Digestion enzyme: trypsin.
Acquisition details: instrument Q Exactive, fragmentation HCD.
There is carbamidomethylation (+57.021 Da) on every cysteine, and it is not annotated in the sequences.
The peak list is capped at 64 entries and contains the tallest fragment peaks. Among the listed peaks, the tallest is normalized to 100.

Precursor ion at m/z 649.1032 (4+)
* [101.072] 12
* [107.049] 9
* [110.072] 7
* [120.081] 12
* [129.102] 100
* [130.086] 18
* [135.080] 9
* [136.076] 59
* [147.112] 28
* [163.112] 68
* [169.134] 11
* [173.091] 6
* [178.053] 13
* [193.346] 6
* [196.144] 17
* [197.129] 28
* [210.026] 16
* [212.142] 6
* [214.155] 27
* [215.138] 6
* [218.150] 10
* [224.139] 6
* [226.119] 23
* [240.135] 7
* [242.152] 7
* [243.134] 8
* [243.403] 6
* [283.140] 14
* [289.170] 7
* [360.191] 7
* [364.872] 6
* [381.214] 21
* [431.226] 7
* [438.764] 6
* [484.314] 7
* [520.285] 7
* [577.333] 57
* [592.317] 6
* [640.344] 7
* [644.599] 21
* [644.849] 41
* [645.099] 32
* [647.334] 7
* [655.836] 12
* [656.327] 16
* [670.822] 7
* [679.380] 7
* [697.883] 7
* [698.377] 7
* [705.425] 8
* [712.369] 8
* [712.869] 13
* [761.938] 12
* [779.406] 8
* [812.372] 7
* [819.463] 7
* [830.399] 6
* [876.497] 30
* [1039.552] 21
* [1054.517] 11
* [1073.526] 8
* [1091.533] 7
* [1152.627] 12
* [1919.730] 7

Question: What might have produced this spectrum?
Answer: QIKDTEDQIKEIIYGNKPVYAK
Posterior probability: 99%

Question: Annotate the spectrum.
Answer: 147.112 is y1, 218.150 is y2, 381.214 is y3, 577.333 is y5, 289.170 is y5++, 705.425 is y6, 819.463 is y7, 876.497 is y8, 1039.552 is y9, 520.285 is y9++, 1152.627 is y10, 697.883 is y12++, 761.938 is y13++, 242.152 is b2, 830.399 is b7, 592.317 is b15+++, 129.102 is y1-H2O, 130.086 is y1-NH3, 224.139 is b2-H2O, 812.372 is b7-H2O, 1054.517 is b9-NH3, 655.836 is b11-H2O++, 656.327 is b11-NH3++, 712.369 is b12-H2O++, 712.869 is b12-NH3++, 101.072 is a1, 214.155 is a2, 644.599 is p-H2O++++, 644.849 is p-NH3++++, 169.134 is int(PV-CO), 197.129 is int(PV), 215.138 is int(EI-CO), 243.134 is int(EI), 360.191 is int(PVY), 431.226 is int(PVYA), 484.314 is int(IKEI), 136.076 is Y immonium, 645.099 is p-NH3++++ isotope

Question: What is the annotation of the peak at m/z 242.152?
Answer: The m/z 242.152 peak is b2, meaning the first 2 residues (QI), charge 1+.